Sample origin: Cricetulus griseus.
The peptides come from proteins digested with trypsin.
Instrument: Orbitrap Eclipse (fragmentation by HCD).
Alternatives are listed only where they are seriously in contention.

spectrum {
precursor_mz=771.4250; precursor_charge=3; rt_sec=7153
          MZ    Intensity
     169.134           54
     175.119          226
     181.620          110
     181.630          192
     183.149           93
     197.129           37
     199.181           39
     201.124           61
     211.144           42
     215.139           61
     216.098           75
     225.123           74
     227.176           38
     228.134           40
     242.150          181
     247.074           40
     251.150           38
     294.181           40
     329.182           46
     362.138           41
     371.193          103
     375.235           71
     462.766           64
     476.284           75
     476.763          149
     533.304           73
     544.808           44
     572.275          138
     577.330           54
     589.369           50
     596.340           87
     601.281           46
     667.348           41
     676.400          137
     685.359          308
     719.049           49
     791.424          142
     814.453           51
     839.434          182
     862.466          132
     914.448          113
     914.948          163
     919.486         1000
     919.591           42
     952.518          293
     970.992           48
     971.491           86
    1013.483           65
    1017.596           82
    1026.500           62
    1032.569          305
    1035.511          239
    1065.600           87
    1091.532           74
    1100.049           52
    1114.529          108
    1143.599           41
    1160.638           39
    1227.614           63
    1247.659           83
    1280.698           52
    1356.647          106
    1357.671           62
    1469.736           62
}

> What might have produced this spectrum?
* PITEMLPGILSQLGADSLTSLR [0.99]

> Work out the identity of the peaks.
175.119 y_1, 375.235 y_3, 476.284 y_4, 589.369 y_5, 676.400 y_6, 791.424 y_7, 862.466 y_8, 919.486 y_9, 1032.569 y_10, 1160.638 y_11, 1247.659 y_12, 814.453 y_16++, 211.144 b_2, 572.275 b_5, 685.359 b_6, 839.434 b_8, 952.518 b_9, 1065.600 b_10, 1280.698 b_12, 1143.599 y_11-NH3, 294.181 b_3-H2O, 667.348 b_6-H2O, 183.149 a_2, 197.129 internal IT-H2O, 199.181 internal IL-CO, 201.124 internal LS, 215.139 internal IT, 216.098 internal SQ, 227.176 internal IL, 242.150 internal QL, 329.182 internal LSQ, 362.138 internal TEM, 596.340 internal PGILSQ

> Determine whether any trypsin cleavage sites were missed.
No missed cleavages.

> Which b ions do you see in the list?
b2, b5, b6, b8, b9, b10 and b12.

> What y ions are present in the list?
y1, y3, y4, y5, y6, y7, y8, y9, y10, y11, y12 and y16.